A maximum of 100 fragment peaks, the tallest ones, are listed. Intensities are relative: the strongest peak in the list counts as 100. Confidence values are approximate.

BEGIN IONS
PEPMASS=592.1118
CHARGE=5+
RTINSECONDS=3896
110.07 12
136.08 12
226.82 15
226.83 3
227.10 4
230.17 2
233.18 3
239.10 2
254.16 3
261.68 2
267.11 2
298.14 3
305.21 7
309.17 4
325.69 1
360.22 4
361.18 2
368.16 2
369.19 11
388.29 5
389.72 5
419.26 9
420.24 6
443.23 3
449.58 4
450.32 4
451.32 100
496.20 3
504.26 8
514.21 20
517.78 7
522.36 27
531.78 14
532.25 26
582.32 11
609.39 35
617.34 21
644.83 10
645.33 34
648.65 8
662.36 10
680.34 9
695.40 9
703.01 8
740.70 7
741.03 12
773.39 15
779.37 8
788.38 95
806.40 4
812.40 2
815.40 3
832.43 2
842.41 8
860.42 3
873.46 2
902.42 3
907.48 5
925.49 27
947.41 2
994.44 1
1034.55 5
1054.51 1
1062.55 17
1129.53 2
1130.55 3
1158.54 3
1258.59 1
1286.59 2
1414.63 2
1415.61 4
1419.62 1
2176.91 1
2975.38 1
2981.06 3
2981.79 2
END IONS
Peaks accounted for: y1 +K(tmtpro) = 451.32, y2 +A = 522.36, y2++ = 261.68, y3 +S = 609.39, b1 +(tmtpro)-N = 419.26, b2 +Y = 582.32, b3 +L = 695.40, b5 +TE = 925.49, b6 +H = 1062.55, b6++ = 531.78, b8++ +PE = 644.83, b9++ +A = 680.34, b11++ +TD = 788.38, b14+++ +PRD = 648.65, b15+++ +Y = 703.01, b16+++ +L = 740.70, b18+++ +QS = 812.40, y4-H2O++ = 360.22, b5-H2O = 907.48, b11-H2O++ = 779.37, a6 = 1034.55, int. PE = 227.10, int. PR = 254.16, int. EH = 267.11, int. PEA = 298.14, int. TEH = 368.16, int. DPR = 369.19, int. PEATD = 514.21, int. PRDY = 532.25, int. PRDYL = 645.33, int. PRDYLQ = 773.39, H immonium = 110.07, Y immonium = 136.08, intact tag = 305.21, b16+++ iso1 = 741.03
Leading candidate: (tmtpro)-NYLTEHPEATDPRDYLQSAK(tmtpro)
Match confidence: very strong, 99%
PTMs: a TMTpro tag on the N-terminus and a TMTpro tag on K20 | Calculated monoisotopic mass: 2955.5223 Da | Share of listed intensity explained: 78% | Bonds covered: 14 of 19 | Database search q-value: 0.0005 | Residues the ladder does not order: T4-E5, P7-E8, T10-D11, P12-D14

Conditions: Enzyme used for proteolysis: trypsin. Measurements were performed with Orbitrap Fusion Lumos as the instrument.